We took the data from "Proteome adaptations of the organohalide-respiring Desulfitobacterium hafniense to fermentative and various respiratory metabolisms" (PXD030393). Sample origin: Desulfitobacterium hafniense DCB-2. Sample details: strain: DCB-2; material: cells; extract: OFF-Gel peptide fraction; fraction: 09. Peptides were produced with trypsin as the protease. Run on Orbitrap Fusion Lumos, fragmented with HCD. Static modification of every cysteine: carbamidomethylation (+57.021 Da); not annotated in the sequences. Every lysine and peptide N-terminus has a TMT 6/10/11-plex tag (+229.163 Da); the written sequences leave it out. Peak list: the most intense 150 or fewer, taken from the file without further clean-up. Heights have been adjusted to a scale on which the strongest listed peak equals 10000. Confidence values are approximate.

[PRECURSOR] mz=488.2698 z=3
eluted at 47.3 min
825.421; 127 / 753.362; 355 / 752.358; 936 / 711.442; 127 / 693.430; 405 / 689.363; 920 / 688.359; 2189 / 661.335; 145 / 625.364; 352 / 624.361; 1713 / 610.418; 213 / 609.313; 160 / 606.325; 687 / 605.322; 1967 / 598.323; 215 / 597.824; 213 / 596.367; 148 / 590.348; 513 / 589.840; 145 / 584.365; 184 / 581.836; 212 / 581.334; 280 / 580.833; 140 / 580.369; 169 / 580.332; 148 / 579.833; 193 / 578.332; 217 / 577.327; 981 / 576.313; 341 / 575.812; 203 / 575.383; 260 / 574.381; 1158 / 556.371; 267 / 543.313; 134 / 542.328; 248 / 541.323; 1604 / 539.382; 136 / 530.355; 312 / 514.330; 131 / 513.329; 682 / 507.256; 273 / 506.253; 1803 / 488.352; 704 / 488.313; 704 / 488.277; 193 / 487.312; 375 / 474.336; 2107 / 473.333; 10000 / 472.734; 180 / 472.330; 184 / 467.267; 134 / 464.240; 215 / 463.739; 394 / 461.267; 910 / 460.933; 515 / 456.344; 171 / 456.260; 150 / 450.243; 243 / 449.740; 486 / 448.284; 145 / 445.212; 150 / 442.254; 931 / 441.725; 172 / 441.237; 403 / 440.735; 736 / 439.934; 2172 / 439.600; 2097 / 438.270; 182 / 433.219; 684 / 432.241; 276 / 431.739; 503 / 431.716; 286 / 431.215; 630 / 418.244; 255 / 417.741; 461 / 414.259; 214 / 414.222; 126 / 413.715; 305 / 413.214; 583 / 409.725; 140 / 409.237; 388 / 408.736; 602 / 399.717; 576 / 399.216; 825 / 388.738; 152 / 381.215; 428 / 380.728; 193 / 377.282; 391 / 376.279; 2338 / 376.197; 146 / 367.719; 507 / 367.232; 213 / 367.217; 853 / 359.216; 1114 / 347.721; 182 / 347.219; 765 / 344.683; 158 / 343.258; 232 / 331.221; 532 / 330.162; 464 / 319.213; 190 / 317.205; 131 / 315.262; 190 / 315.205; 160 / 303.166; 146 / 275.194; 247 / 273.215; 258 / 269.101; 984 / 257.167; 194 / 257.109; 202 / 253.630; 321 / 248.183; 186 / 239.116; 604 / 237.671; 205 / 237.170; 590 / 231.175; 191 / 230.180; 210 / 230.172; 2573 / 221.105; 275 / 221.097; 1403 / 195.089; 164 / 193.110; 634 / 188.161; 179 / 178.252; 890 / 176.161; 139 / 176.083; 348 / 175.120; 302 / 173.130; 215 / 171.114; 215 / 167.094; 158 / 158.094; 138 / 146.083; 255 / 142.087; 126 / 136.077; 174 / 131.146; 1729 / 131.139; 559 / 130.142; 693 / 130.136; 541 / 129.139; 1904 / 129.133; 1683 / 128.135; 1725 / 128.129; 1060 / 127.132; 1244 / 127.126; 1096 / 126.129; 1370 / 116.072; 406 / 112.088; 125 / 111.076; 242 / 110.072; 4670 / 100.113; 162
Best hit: EM[Oxidation]VM[Oxidation]HTPK
Match confidence: secure, 99%
Mods: oxidation on M2 and oxidation on M4
Precursor mass error: +10.3 ppm
Protein: Formate C-acetyltransferase (Dhaf_0366, B8G1R0)
Residues: 629-636
Organism: Desulfitobacterium hafniense
Order not shown by the fragments: none
Peak labels: 473.33 (y2+), 110.07 (immonium H), 230.17 (cleaved tag), 376.28 (y1+), 688.36 (b4-CH4SO+), 474.34 (y2+ isotope), 605.32 (b3+), 129.14 (reporter ion), 506.25 (b2+), 131.15 (reporter ion), 128.14 (reporter ion), 129.13 (reporter ion), 541.32 (b3-CH4SO+), 126.13 (reporter ion), 127.13 (reporter ion), 574.38 (y3+), 359.22 (b1+), 127.13 (reporter ion), 128.13 (reporter ion), 577.33 (a3+), 752.36 (b4+), 442.25 (b2-CH4SO+), 689.36 (b4-CH4SO+ isotope), 347.22 (y4-H2O++), 130.14 (reporter ion), 606.33 (b3+ isotope), 239.12 (internal HT), 237.17 (y2++), 131.14 (reporter ion), 130.14 (reporter ion), 331.22 (a1+), 693.43 (y4-H2O+), 377.28 (y1+ isotope), 753.36 (b4+ isotope), 221.11 (internal HT-H2O), 507.26 (b2+ isotope), 556.37 (y3-H2O+), 575.38 (y3+ isotope), 542.33 (b3-CH4SO+ isotope), 111.08 (immonium H isotope), 578.33 (a3+ isotope), 237.67 (y2++ isotope), 231.18 (cleaved tag isotope), 347.72 (y4-H2O++ isotope), 445.21 (b5++), 825.42 (b5-CH4SO+), 711.44 (y4+)